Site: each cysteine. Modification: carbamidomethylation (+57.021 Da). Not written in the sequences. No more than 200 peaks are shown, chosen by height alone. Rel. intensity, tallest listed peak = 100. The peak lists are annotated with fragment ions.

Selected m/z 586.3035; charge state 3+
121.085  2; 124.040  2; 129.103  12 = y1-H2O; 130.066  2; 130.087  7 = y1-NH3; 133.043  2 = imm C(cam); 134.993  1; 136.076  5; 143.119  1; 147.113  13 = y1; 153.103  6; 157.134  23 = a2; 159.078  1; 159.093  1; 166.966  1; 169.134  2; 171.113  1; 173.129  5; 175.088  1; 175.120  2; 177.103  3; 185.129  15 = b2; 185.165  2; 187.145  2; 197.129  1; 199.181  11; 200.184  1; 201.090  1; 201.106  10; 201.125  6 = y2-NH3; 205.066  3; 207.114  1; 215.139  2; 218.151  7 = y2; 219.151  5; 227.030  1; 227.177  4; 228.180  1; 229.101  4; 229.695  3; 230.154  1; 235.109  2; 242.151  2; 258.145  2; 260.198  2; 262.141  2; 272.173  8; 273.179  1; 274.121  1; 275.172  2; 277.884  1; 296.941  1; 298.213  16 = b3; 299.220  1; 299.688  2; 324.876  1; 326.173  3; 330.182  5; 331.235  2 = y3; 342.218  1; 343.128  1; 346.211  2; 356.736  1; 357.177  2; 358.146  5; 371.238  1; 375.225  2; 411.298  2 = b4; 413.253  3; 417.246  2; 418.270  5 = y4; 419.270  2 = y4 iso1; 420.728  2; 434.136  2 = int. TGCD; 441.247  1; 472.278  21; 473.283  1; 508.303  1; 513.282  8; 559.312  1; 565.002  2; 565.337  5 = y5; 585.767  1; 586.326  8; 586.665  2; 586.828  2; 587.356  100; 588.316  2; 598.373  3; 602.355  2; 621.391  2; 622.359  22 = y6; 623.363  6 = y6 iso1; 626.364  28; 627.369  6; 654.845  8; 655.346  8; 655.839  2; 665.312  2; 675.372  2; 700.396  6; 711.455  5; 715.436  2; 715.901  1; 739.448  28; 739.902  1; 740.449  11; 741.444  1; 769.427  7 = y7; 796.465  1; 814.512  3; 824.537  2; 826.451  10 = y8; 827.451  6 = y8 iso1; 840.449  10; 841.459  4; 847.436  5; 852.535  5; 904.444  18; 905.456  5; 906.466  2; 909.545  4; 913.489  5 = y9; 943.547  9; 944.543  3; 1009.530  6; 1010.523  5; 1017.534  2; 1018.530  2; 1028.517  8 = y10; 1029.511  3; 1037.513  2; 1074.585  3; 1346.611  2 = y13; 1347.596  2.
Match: AILITGCDSGFGFSLAK [0.99]
Modifications: only the fixed ones
Formula: C79H125N19O24S
Mass error: +1.2 ppm
Explained intensity: 26%
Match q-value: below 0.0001
Observed mass: 1755.889 Da

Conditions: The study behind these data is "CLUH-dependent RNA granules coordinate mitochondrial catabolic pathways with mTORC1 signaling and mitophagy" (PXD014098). Sample from Mus musculus. Recorded for this sample: material: primary hepatocytes; genotype: liver-specific Cluh knockout. Protease for the digest: trypsin. The instrument in this experiment was Q Exactive; ions were fragmented by HCD.